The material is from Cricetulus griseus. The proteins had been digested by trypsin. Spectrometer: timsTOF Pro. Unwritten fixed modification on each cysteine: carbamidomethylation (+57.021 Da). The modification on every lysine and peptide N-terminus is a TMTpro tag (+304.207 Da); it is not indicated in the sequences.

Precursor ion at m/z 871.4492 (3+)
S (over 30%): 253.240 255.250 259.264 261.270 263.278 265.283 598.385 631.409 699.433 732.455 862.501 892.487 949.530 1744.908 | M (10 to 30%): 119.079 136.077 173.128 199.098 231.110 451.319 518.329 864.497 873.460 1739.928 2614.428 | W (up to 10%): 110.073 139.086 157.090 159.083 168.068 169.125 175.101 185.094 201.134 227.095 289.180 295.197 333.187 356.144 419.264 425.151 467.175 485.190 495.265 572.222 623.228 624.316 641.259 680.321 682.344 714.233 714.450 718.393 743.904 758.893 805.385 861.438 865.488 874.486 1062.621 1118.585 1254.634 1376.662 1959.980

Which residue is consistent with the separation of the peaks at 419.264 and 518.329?
The step is 99.065; valine (V) has residue mass 99.068 and matches it.

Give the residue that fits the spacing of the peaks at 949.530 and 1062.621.
That is a gap of 113.091, so it matches leucine or isoleucine (L/I) (residue mass 113.084).

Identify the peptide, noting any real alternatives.
NVITCPEEESSLSYTFK (0.99)

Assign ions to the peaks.
Imm-Y = 136.077, internal-PEE = 356.144, b1 = 419.264, y1 = 451.319, internal-PEEE = 485.190, b2 = 518.329, internal-PEEES = 572.222, y2 = 598.385, b3 = 631.409, y3 = 699.433, b4-H2O = 714.450, b4 = 732.455, y4 = 862.501, a5 = 864.497, b5-H2O = 874.486, b5 = 892.487, y5 = 949.530, y6 = 1062.621, b7 = 1118.585, b9 = 1376.662